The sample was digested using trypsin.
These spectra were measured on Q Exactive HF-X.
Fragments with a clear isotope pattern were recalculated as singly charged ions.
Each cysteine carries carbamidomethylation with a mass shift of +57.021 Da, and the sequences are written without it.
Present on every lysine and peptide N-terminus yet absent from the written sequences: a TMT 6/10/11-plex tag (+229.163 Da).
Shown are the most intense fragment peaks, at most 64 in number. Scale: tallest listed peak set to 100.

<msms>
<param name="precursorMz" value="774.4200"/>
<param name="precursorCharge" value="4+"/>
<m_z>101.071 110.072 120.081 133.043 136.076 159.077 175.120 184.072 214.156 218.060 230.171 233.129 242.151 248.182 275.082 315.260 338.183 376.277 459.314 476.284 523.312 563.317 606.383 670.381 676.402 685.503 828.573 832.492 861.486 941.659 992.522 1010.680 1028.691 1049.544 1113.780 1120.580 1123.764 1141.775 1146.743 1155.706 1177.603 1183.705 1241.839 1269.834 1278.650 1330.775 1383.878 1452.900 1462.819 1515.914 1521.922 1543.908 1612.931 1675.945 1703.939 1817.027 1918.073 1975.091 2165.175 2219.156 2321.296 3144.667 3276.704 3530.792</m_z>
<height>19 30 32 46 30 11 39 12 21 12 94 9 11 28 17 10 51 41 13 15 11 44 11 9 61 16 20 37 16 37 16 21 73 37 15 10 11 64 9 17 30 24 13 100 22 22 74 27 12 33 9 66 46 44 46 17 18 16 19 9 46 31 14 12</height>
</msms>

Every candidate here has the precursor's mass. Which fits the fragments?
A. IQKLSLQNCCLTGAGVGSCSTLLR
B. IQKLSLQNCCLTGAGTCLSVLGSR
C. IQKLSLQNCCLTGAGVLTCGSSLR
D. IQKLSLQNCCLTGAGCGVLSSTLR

D fits best. Series b and y, matched ions: 17 for A, 17 for B, 17 for C and 21 for D.

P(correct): 99%
Labelled peaks:
101.071: immonium Q
133.043: immonium C(cam)
159.077: int TG
175.120: y1+
214.156: int LQ-CO
218.060: int GC
230.171: whole tag
242.151: int LQ
275.082: int NC
315.260: a1+
476.284: y4+
563.317: y5+
676.402: y6+
828.573: b3+
832.492: y8+
941.659: b4+
992.522: y9+
1010.680: b5-H2O+
1028.691: b5+
1049.544: y10+
1113.780: a6+
1120.580: y11+
1123.764: b6-H2O+
1141.775: b6+
1177.603: y12+
1241.839: a7+
1269.834: b7+
1278.650: y13+
1383.878: b8+
1515.914: a9+
1543.908: b9+
1675.945: a10+
1703.939: b10+
1817.027: b11+
1918.073: b12+
1975.091: b13+